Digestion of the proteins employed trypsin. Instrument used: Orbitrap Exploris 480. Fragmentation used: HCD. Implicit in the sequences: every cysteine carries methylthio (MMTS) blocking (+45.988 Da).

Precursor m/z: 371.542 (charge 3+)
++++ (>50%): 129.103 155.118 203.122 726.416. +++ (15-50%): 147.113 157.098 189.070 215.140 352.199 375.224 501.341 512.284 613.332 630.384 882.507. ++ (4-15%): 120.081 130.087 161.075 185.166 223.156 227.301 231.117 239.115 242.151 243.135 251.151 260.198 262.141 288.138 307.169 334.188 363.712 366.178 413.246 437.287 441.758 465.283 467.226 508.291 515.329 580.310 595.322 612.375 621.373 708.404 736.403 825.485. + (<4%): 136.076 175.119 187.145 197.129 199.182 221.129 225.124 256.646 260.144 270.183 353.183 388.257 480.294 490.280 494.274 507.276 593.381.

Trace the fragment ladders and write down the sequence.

The precursor, m/z 371.542 with charge state 3+, has neutral mass 1111.604 Da.

In the y series, reading runs from the C-terminus and begins at water plus a proton (19.018):
y1 147.113: +128.095 = K
y2 262.141: +115.028 = D
y3 375.224: +113.083 = L/I
y4 512.284: +137.060 = H
y5 613.332: +101.048 = T
y6 726.416: +113.084 = L/I
y7 825.485: +99.069 = V
y8 882.507: +57.022 = G
Delta mass, final y ion to intact peptide (MH+): 230.10 = a gap consistent with E + T, or M + V

In the b series, reading runs from the N-terminus and begins at a proton (1.007):
b2 231.117: +230.110 = a gap consistent with E + T, or M + V
b3 288.138: +57.021 = G

These singly charged ions give only part of the sequence: <gap 230.110>GVLTHLDK. I and L are not distinguished.

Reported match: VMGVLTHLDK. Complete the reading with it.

Gap 230.110 -> VM (230.109)
Its calculated mass is 1111.606 Da, and the precursor gives 1111.604.

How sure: 0.99
Identified fragments: 129.103 [y1-H2O+], 130.087 [y1-NH3+], 147.113 [y1+], 157.098 [GV internal], 161.075 [MG-CO internal], 187.145 [LT-CO internal], 189.070 [MG internal], 197.129 [LT-H2O internal], 203.122 [a2+], 215.140 [LT internal], 223.156 [HL-CO internal], 231.117 [b2+], 239.115 [TH internal], 251.151 [HL internal], 256.646 [y4++], 260.144 [a3+], 262.141 [y2+], 270.183 [GVL internal], 288.138 [b3+], 307.169 [y5++], 334.188 [LTH-H2O internal], 352.199 [LTH internal], 363.712 [y6++], 366.178 [HLD internal], 375.224 [y3+], 413.246 [y7++], 441.758 [y8++], 465.283 [LTHL internal], 467.226 [THLD internal], 494.274 [y4-H2O+], 507.276 [y9++], 512.284 [y4+], 595.322 [y5-H2O+], 613.332 [y5+], 708.404 [y6-H2O+], 726.416 [y6+], 825.485 [y7+], 882.507 [y8+]